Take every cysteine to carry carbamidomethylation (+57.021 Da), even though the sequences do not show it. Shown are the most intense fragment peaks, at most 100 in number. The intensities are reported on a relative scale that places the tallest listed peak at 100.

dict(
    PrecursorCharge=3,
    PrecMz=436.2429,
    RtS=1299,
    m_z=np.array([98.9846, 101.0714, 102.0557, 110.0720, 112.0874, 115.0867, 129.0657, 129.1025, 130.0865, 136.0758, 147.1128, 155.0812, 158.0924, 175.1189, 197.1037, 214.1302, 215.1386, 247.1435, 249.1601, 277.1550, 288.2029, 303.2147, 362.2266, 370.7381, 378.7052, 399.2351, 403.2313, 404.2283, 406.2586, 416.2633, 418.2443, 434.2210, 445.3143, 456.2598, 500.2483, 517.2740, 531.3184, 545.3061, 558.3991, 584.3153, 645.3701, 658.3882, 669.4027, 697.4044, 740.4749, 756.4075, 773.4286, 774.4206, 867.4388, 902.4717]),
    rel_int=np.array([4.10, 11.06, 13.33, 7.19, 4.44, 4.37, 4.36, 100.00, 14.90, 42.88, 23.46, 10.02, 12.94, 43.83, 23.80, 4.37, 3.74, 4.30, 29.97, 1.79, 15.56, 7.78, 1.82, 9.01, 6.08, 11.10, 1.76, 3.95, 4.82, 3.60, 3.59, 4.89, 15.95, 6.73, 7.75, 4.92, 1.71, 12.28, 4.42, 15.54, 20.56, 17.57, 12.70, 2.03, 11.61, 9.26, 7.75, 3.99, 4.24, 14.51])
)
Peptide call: KYIEQGGLRDK (0.99)
Mods: none; Theoretical neutral mass: 1305.7041 Da; Precursor error: +2.1 ppm; Bond coverage: 5 of 10; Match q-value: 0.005; Source protein: H(+)-exporting diphosphatase (LMXM_30_1220, E9B1S0); Organism: Leishmania mexicana; Measured neutral mass: 1305.707 Da; Residues whose order the peaks leave open: K1-I3, G6-L8, R9-D10
Interpreted peaks:
129.1025 y1-H2O
136.0758 imm Y
147.1128 y1
645.3701 y6
130.0865 y1-NH3
902.4717 y8
102.0557 imm E
101.0714 imm Q
756.4075 y7-NH3
773.4286 y7
378.7052 y7-NH3²⁺
517.2740 b4-NH3
112.0874 imm R-NH3
418.2443 y3

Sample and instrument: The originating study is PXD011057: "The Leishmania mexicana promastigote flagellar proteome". The sample comes from Leishmania mexicana MHOM/GT/2001/U1103. The sample: run type: fraction series; time: promastigote stage; material: deflagellated cell bodies; extract: detergent-soluble (1% octylglucoside supernatant); fraction: gel slice 3. Protease used: trypsin. The mass spectrometer used for acquisition was Q Exactive.